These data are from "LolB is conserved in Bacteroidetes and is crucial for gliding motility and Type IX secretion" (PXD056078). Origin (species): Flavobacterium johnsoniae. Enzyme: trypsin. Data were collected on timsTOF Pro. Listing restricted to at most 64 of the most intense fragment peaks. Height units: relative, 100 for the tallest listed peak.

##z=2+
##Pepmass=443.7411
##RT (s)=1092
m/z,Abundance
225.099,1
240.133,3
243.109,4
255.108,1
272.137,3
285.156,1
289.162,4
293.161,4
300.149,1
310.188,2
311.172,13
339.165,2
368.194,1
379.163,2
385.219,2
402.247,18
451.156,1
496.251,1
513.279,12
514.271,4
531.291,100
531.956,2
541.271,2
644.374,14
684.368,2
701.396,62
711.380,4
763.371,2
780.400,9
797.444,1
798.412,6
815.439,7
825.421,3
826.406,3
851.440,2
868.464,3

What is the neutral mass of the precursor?
885.468 Da; that is (m/z − 1.00728) times 2.

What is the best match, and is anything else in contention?
* ANGIELNR [near certain, 99%]

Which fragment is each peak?
  289.16 y2
  402.25 y3
  531.29 y4
  644.37 y5
  701.40 y6
  815.44 y7
  243.11 b3
  272.14 y2-NH3
  385.22 y3-NH3
  513.28 y4-H2O
  684.37 y6-NH3
  798.41 y7-NH3
  225.10 b3-H2O
  339.17 b4-NH3
  285.16 int NGI

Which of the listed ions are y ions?
y2, y3, y4, y5, y6 and y7.

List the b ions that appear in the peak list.
b3.

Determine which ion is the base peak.
The ion at m/z 531.291 is y4, corresponding to the last 4 residues (ELNR), charge 1+.